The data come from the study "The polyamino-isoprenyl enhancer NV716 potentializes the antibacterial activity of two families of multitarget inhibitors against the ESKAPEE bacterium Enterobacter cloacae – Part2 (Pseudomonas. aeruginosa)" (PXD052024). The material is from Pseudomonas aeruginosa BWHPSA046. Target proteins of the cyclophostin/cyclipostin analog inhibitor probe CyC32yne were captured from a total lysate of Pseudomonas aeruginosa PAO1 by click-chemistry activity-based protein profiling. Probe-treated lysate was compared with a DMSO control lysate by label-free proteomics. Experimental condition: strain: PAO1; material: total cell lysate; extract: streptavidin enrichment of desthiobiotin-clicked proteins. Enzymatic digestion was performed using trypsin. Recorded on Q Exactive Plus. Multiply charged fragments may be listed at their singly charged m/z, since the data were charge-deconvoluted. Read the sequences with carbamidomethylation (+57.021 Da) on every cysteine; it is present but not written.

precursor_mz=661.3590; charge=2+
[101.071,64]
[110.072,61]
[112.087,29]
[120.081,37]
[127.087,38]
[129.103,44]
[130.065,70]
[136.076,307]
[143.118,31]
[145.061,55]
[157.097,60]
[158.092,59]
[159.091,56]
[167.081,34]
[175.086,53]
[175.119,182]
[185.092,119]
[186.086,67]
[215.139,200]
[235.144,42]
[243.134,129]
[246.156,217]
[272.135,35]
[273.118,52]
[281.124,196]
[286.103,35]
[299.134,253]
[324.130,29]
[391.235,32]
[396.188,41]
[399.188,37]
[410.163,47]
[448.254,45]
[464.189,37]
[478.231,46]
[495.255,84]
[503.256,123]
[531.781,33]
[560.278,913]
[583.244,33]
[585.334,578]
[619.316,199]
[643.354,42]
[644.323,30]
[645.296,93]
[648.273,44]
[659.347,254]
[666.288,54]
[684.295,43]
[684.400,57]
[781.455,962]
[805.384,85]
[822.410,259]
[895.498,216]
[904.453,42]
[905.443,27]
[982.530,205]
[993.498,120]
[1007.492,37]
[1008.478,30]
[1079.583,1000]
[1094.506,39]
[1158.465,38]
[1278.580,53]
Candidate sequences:
1) IEPSNPVPLEAR [0.99]
Mods: none
Calculated monoisotopic mass: 1320.7038 Da
Share of listed intensity explained: 55%
Cleavages seen: 8 of 11
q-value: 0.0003
Measured neutral mass: 1320.703 Da
Ions assigned:
112.087	immonium R-NH3
157.097	internal PS-CO
158.092	y1-NH3
167.081	internal PS-H2O
175.119	y1
185.092	internal PS
215.139	a2
243.134	b2
246.156	y2
281.124	internal PSN-H2O
299.134	internal PSN
391.235	y7 2+
396.188	internal PSNP
448.254	y8 2+
495.255	internal PSNPV
531.781	y10-NH3 2+
585.334	y5
684.400	y6
781.455	y7
895.498	y8
982.530	y9
1079.583	y10